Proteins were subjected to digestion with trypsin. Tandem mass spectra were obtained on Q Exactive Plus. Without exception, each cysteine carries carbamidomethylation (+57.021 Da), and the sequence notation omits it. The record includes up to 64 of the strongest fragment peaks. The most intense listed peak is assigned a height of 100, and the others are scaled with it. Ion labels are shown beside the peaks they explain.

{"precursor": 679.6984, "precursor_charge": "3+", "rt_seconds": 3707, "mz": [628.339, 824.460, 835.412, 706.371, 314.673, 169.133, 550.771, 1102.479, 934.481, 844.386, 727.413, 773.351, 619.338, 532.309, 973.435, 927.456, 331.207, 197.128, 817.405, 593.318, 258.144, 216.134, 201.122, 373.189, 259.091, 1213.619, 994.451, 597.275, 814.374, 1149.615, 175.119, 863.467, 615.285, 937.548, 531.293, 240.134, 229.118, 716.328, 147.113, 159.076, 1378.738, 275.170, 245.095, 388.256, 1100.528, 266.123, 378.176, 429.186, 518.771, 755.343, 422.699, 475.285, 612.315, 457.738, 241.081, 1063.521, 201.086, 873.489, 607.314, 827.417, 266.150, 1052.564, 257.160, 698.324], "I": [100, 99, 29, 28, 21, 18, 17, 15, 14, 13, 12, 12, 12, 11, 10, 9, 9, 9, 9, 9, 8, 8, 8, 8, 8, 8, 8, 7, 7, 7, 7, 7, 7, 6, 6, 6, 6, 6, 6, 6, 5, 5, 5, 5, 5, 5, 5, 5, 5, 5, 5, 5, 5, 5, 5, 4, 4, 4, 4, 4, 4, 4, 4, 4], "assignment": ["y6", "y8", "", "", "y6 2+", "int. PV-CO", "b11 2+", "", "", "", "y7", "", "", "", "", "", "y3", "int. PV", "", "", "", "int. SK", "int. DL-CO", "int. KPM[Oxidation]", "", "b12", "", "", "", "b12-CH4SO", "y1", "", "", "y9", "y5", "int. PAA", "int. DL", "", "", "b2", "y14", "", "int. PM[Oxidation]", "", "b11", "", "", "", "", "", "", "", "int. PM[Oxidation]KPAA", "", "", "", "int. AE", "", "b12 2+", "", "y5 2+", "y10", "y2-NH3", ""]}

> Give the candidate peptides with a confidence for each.
ASKPM[Oxidation]KPAASDLPVPAEGVR
ID confidence: very high, 99%
Further peaks fit a co-eluting peptide: GHAYSVTGAEEVESSGSLQK [z=3] - y1 147.113, b3 266.123, y2 275.170, y3 388.256, b4 429.186, y4 475.285, y5 532.309, b6 615.285, y6 619.338, y7 706.371, b8 773.351, y8 835.412, y9 934.481, b10 973.435, y10 1063.521, b11 1102.479